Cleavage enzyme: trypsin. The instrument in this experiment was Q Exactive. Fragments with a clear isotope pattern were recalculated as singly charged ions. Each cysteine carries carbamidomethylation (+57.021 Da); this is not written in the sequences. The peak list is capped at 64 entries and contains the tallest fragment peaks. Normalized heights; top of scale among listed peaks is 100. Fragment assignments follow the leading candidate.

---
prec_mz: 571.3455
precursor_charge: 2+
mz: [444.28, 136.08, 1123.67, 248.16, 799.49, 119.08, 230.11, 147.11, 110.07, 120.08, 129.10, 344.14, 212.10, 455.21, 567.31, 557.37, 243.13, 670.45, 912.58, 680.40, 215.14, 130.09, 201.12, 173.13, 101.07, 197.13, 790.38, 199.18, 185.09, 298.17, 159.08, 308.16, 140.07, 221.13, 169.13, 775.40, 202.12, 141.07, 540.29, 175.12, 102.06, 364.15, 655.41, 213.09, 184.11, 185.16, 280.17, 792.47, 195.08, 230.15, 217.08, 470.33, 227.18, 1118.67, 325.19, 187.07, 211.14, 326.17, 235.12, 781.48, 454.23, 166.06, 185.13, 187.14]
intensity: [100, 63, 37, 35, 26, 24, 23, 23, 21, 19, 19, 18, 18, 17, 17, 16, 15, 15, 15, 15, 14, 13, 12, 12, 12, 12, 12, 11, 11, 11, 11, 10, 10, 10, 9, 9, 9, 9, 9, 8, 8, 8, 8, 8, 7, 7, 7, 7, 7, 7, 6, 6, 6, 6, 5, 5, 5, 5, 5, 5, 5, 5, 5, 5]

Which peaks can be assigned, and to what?
y1+ +K (147.11) | y2+ +T (248.16) | y4+ +PV (444.28) | y5+ +I (557.37) | y6+ +L (670.45) | y7+ +E (799.49) | y8+ +I (912.58) | b2+ +QT (230.11) | y1-H2O+ (129.10) | y1-NH3+ (130.09) | y2-H2O+ (230.15) | y7-H2O+ (781.48) | b2-H2O+ (212.10) | b2-NH3+ (213.09) | b3-H2O+ (325.19) | b3-NH3+ (326.17) | b4-H2O+ (454.23) | b4-NH3+ (455.21) | b5-H2O+ (567.31) | b6-H2O+ (680.40) | a1+ (101.07) | a2+ (202.12) | internal-PV-CO (169.13) | internal-VT-CO (173.13) | internal-TI-CO (187.14) | internal-PV (197.13) | internal-LI-CO (199.18) | internal-VT (201.12) | internal-IP (211.14) | internal-TI (215.14) | internal-LI (227.18) | internal-IE (243.13) | internal-PVT-H2O (280.17) | internal-PVT (298.17) | E immonium (102.06)

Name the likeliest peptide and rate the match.
QTIELIPVTK (99%)

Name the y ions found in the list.
y1, y2, y4, y5, y6, y7 and y8.

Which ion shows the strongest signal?
The annotation at m/z 444.28 is y4+, which stands for the last 4 residues (PVTK), charge 1+.

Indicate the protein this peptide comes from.
Protein SSUH2 homolog (ssuh2, Q08C76), residues 317 to 326 (not unique: other genes encoding it, 1).